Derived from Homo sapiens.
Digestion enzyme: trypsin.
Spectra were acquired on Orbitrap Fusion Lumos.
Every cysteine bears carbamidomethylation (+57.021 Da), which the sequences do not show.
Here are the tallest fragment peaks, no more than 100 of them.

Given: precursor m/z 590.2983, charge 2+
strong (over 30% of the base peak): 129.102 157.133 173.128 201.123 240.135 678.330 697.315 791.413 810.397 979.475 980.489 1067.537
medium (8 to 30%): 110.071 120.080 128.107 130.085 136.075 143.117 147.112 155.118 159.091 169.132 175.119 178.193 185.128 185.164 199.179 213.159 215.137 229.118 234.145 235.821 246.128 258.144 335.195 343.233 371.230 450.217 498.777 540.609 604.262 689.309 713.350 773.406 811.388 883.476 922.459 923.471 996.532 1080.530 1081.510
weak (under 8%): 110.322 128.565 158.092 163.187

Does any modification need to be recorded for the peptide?
No modifications to list.

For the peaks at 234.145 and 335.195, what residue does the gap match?
The observed gap, 101.050, agrees with the residue mass of threonine (T), 101.048.

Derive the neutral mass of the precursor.
A neutral mass of 1178.582 Da follows from (m/z − 1.00728) × 2.

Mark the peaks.
y1 +K 147.112, y2 +S 234.145, y3 +T 335.195, y4 +D 450.217, y6 +DL 678.330, y7 +I 791.413, y8 +M 922.459, y9 +G 979.475, y10 +T 1080.530, b2 +VT 201.123, b3 +G 258.144, y1-18 129.102, y1-17 130.085, y7-18 773.406, b3-18 240.135, a2 173.128

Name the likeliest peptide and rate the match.
* VTGMIDLDTSK - 99%

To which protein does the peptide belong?
Oxysterol-binding protein-related protein 2 (OSBPL2, Q9H1P3), residues 30 to 40.

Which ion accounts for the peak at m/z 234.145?
m/z 234.145 is y2: the last 2 residues (SK), charge 1+.

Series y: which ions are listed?
y1, y2, y3, y4, y6, y7, y8, y9 and y10.

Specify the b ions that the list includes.
b2 and b3.